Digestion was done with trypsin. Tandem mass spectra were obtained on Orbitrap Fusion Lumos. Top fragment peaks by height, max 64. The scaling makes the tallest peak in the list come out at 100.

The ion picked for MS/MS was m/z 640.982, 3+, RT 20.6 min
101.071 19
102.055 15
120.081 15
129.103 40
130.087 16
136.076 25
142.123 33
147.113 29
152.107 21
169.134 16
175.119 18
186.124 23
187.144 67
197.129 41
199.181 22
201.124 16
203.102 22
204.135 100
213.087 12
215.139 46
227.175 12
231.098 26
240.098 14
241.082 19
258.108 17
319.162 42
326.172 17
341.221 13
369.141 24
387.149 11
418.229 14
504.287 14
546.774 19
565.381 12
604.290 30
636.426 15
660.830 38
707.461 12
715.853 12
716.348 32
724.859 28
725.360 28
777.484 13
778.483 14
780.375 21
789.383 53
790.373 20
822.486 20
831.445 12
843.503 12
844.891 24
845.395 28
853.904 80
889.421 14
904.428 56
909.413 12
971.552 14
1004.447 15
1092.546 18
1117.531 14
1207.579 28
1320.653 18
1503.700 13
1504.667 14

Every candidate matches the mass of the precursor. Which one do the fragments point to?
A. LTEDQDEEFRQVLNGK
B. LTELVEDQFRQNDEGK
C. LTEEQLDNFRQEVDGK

Choose C, LTEEQLDNFRQEVDGK. For the b and y ions, the match counts are 6 for A, 6 for B and 16 for C.

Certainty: confident
Interpreted peaks: immonium Q 101.071; immonium E 102.055; immonium F 120.081; y1-H2O 129.103; y1-NH3 130.087; y1 147.113; y2-H2O 186.124; a2 187.144; b2-H2O 197.129; int. TE-CO 203.102; y2 204.135; int. TE-H2O 213.087; b2 215.139; int. TE 231.098; int. EQ-H2O 240.098; int. EQ 258.108; y3 319.162; b3-H2O 326.172; int. EEQ-H2O 369.141; int. EEQ 387.149; y4 418.229; y9++ 546.774; y10++ 604.290; y11++ 660.830; y12-H2O++ 715.853; y12-NH3++ 716.348; y12++ 724.859; y12++ M+1 725.360; y13-H2O++ 780.375; y13++ 789.383; y14-H2O++ 844.891; y14-NH3++ 845.395; y14++ 853.904; y15++ 904.428; y9 1092.546; y10 1207.579; y11 1320.653; b12 1503.700
Likely also present: RPVVIAADQGAEVQQLVK, charge 3, m/z 641.03; its peaks: b5 565.381; b7 707.461; b8 822.486; y9 971.552